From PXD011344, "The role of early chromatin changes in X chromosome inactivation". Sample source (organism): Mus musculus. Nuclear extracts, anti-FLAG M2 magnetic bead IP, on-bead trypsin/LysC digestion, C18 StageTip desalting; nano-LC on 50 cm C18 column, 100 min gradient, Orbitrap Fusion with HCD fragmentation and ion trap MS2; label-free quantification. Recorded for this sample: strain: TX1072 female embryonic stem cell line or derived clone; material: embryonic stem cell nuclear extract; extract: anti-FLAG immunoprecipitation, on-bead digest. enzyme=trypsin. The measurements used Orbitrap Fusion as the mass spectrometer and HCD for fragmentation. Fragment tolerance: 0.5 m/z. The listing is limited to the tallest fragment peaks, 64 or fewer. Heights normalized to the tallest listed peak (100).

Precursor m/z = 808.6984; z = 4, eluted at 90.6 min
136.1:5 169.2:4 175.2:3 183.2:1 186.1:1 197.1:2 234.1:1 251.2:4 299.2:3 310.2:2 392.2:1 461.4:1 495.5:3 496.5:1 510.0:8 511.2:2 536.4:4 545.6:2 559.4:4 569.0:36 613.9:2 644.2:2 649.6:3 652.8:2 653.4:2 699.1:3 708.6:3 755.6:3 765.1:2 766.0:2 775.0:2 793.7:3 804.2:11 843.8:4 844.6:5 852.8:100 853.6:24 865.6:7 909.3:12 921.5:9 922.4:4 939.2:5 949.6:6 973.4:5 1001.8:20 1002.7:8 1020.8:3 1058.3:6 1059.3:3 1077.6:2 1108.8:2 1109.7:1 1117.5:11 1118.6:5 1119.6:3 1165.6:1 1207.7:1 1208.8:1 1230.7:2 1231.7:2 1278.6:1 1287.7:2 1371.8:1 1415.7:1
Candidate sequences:
  LHPAVQDGCPVLGQLPPLVAPSLLEQEVRR [99%]
Mods: none | Calculated mass: 3230.7598 Da | Error: +1.5 ppm | Explained intensity: 62% | Cleavages seen: 13 of 29 | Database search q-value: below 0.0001 | Precursor neutral mass: 3230.764 Da | Order not fixed by the main ion series: L1-H2, P3-C9, A20-Q26, E27-R29
What each peak is:
y1: 175.2
b2: 251.2
b10^2: 510.0
y4: 559.4
y15^3: 569.0
y11^2: 649.6
y12^2: 699.1
b14^2: 708.6
y13^2: 755.6
b15^2: 765.1
y15^2: 852.8
y16^2: 909.3
b9: 921.5
b9 isotope: 922.4
y17^2: 973.4
y18^2: 1001.8
y19^2: 1058.3
b11: 1117.5
b11 isotope: 1118.6